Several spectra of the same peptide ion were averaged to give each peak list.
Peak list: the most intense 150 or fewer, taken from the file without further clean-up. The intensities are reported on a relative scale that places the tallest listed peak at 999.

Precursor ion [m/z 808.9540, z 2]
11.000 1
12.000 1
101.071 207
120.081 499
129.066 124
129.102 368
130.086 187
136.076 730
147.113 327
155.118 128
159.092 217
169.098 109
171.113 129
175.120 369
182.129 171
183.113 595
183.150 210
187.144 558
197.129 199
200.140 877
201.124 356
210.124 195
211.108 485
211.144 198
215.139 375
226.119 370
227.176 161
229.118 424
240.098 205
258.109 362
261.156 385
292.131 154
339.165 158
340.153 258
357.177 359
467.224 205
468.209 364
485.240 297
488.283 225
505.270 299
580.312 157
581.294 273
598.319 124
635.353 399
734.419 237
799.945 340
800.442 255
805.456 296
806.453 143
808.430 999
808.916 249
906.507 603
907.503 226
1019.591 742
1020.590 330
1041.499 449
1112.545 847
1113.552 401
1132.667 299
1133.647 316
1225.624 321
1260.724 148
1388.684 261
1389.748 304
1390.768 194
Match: QVEQILTAVFNINK
Chance of being right: 0.99
PTMs: none
Formula: C73H121N19O22
Monoisotopic mass: 1615.8934 Da
Intensity explained: 61%
Bond coverage: 10 of 13
From protein: ATP-dependent RNA helicase HrpA (hrpA, P43329)
Protein positions: 1155-1168
Fragment matches: y1 at 147.113 | y2 at 261.156 | y4 at 488.283 | y5 at 635.353 | y6 at 734.419 | y7 at 805.456 | y8 at 906.507 | y9 at 1019.591 | y10 at 1132.667 | y11 at 1260.724 | b3 at 357.177 | b4 at 485.240 | b5 at 598.319 | y1-18 at 129.102 | y1-17 at 130.086 | b2-18 at 210.124 | b2-17 at 211.108 | b3-18 at 339.165 | b3-17 at 340.153 | b4-18 at 467.224 | b4-17 at 468.209 | b5-18 at 580.312 | b5-17 at 581.294 | a1 at 101.071 | a2 at 200.140 | p-18(2+) at 799.945 | int AV at 171.113 | int LT-28 at 187.144 | int LT-18 at 197.129 | int VE-28 at 201.124 | int LT at 215.139 | int IL at 227.176 | int VE at 229.118 | int EQ-18 at 240.098 | int EQ at 258.109 | immonium F at 120.081 | p-18(2+) iso1 at 800.442 | y7 iso1 at 806.453 | y8 iso1 at 907.503 | y9 iso1 at 1020.590

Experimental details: The sample was sourced from Escherichia coli. How were the ions fragmented? By HCD.